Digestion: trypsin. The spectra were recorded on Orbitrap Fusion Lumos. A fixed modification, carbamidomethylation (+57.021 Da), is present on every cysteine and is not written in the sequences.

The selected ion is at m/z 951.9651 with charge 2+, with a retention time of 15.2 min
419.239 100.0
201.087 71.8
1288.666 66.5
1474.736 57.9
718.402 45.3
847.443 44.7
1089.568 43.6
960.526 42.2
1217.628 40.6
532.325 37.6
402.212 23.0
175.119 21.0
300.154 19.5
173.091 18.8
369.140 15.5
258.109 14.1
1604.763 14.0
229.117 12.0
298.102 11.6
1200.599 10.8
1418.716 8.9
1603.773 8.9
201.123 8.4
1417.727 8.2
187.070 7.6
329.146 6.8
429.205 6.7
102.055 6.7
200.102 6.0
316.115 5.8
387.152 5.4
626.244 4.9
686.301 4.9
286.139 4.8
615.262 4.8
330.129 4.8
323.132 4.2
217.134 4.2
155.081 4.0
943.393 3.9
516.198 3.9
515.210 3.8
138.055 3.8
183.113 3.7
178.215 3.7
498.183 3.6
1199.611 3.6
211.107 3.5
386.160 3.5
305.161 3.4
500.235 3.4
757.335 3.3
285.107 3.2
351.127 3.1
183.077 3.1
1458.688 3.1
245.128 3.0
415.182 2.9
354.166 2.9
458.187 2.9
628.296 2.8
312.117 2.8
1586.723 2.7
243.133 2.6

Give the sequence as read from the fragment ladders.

The 2+ precursor at m/z 951.9651 corresponds to a neutral mass of 1901.916 Da.

The y ladder begins at 19.018 (water plus a proton) and is read from the C-terminus:
y1 175.119: +156.101 = R
y3 419.239: +244.120 = maybe F + P, or L/I + M; order not shown
y4 532.325: +113.086 = L/I
y5 718.402: +186.077 = W
y6 847.443: +129.041 = E
y7 960.526: +113.083 = L/I
y8 1089.568: +129.042 = E
y9 1217.628: +128.060 = Q
y10 1288.666: +71.038 = A
y 1474.736: +186.070 = maybe W, or A + D, or E + G; order not shown
y 1603.773: +129.037 = E
Intact peptide (MH+) less the final y ion: 299.15 = maybe L/I + W; order not shown

The b ions, taken from the N-terminus, build up from a proton (1.007):
b2 201.087: +200.080 = maybe A + E; order not shown
b3 300.154: +99.067 = V
b 615.262: +315.108 = maybe E + W; order not shown
b 686.301: +71.039 = A
b 943.393: +257.092 = maybe C(+57.02) + P, or E + Q; order not shown

Result: [200.080 Da]VE[186.070 Da]AQELEWL[244.120 Da]R, incomplete where a mass is shown. Mass does not tell L from I, so L stands for either.

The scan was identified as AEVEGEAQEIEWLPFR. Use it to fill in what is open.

The gap of 200.080 is AE, calculated 200.080.
The gap of 186.070 is GE, calculated 186.064.
The gap of 244.120 is PF, calculated 244.121.
Its calculated mass is 1901.916 Da, and the precursor gives 1901.916.

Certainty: confident
Assigned peaks: 102.055 imm(E), 173.091 a2, 175.119 y1, 183.077 b2-18, 187.070 int EG, 200.102 int AQ, 201.087 b2, 201.123 int EV-28, 211.107 int EV-18, 217.134 int PF-28, 229.117 int EV, 243.133 int EI, 245.128 int PF, 258.109 int QE, 286.139 int VEG, 298.102 int EGE-18, 300.154 b3, 305.161 y2-17, 316.115 int EGE, 329.146 int EAQ, 387.152 int EGEA, 402.212 y3-17, 415.182 int EVEG, 419.239 y3, 458.187 int EAQE, 500.235 int QEIE, 532.325 y4, 615.262 b6, 686.301 b7, 718.402 y5, 847.443 y6, 943.393 b9, 960.526 y7, 1089.568 y8, 1199.611 y9-18, 1200.599 y9-17, 1217.628 y9, 1288.666 y10, 1474.736 y12, 1603.773 y13, 1604.763 y13 M+1